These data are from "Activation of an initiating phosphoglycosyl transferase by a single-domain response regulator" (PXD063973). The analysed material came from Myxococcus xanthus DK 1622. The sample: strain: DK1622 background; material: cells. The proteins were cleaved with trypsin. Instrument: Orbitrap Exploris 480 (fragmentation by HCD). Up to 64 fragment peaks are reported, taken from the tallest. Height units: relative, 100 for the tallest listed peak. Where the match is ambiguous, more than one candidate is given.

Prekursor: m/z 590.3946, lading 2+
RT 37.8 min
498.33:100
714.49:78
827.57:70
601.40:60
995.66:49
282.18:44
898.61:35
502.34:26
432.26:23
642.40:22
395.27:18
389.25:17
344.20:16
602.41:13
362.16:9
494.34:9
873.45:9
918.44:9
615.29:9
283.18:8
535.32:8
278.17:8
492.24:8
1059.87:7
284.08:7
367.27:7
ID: IAPAIIVLITR (weak) / LAPAIIVLITR (weak)
Ions assigned (top candidate): {"b3": 282.18, "y3": 389.25, "internal PAII": 395.27, "y9^2": 498.33, "y4": 502.34, "y5": 601.40, "y6": 714.49, "y7": 827.57, "y8": 898.61, "y9": 995.66}